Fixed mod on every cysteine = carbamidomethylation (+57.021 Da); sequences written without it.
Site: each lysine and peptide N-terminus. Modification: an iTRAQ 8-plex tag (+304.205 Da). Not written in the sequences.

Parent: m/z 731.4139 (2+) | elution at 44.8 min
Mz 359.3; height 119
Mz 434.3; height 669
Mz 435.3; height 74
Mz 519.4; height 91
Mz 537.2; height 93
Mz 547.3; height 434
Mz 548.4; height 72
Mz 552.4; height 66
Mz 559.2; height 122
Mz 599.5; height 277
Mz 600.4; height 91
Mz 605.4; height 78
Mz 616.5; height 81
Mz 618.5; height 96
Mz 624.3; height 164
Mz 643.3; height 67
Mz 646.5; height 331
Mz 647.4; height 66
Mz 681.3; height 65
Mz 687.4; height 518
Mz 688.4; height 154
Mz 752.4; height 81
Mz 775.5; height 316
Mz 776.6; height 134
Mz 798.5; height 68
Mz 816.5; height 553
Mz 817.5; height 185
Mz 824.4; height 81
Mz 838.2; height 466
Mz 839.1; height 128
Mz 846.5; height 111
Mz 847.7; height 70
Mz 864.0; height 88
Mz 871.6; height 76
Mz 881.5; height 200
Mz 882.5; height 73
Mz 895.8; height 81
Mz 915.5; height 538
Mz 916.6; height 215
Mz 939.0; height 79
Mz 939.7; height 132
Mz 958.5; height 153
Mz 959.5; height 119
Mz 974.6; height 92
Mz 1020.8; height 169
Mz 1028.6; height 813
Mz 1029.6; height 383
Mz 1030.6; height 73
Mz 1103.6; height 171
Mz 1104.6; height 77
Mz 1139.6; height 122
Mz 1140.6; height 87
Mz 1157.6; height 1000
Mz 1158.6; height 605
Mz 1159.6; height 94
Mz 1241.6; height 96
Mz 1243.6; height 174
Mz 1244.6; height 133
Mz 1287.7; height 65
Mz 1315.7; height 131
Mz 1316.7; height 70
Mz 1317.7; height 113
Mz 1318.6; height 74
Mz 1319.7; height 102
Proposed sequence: ELVEAQELAR (prob. 99%)
PTMs: only the fixed ones
Elemental formula: C56[13C]7H108N17[15N]O21
Error: -0.6 ppm
Cleavages seen: 8 of 9
Protein match: Sarcolemmal membrane-associated protein (Slmap, P0C219)
Protein positions: 531-540
Annotation: y_3 at 359.3, b_1 at 434.3, b_1 iso1 at 435.3, a_2 at 519.4, b_2 at 547.3, b_2 iso1 at 548.4, y_5 at 616.5, a_3 at 618.5, b_3 at 646.5, b_3 iso1 at 647.4, y_6 at 687.4, y_6 iso1 at 688.4, b_4 at 775.5, b_4 iso1 at 776.6, y_7-H2O at 798.5, y_7 at 816.5, y_7 iso1 at 817.5, b_5 at 846.5, b_5 iso1 at 847.7, y_8 at 915.5, y_8 iso1 at 916.6, b_6 at 974.6, y_9 at 1028.6, y_9 iso1 at 1029.6, b_7 at 1103.6, b_7 iso1 at 1104.6, b_9 at 1287.7

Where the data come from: Sample origin: Rattus rattus. The sample: material: INS-1E insulinoma cells; strain: INS-1E. Protease used: trypsin. MS/MS on LTQ Orbitrap Velos, fragmentation by CID. Expect fragment mass errors of up to 0.5 m/z.